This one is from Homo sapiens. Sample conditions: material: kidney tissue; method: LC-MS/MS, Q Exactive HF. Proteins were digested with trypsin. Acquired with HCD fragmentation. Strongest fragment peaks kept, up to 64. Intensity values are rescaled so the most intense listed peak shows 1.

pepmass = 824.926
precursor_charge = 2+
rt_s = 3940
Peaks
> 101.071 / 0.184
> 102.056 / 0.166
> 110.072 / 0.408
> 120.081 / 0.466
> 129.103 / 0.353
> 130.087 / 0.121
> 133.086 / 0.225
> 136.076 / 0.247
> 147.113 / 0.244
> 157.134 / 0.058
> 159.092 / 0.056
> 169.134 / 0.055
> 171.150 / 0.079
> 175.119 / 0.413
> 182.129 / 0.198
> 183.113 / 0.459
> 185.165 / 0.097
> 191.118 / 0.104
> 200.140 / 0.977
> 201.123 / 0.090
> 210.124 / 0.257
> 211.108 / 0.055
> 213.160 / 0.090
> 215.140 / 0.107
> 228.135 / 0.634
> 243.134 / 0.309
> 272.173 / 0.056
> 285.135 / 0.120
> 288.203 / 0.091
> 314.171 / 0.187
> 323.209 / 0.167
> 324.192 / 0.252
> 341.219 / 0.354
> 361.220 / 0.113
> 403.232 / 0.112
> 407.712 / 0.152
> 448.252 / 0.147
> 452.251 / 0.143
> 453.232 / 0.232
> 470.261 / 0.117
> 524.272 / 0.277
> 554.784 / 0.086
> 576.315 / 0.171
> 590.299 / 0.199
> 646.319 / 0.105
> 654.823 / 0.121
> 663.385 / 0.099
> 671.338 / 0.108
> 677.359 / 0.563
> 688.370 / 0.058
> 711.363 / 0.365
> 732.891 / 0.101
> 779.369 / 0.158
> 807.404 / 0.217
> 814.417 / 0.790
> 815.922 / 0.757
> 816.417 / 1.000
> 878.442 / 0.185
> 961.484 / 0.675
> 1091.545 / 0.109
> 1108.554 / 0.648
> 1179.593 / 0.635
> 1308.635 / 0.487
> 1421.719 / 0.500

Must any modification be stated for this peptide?
Nope.

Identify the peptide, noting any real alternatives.
QVLEAFFHTQSSVR (high)

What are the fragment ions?
101.071	a1
102.056	Imm-E
110.072	Imm-H
120.081	Imm-F
175.119	y1
185.165	VL-CO internal
200.140	a2
210.124	b2-H2O
211.108	b2-NH3
213.160	VL internal
215.140	LE-CO internal
228.135	b2
243.134	LE internal
285.135	FH internal
314.171	LEA internal
323.209	b3-H2O
324.192	b3-NH3
341.219	b3
361.220	y3
407.712	y7++
448.252	y4
452.251	b4-H2O
453.232	b4-NH3
470.261	b4
524.272	b5-NH3
554.784	y9++
576.315	y5
590.299	y10++
654.823	y11++
671.338	b6-NH3
677.359	y6
688.370	b6
711.363	y12++
814.417	y7
815.922	prec-H2O++
816.417	prec-NH3++
961.484	y8
1108.554	y9
1179.593	y10
1308.635	y11
1421.719	y12

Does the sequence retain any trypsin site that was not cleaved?
Count: 0.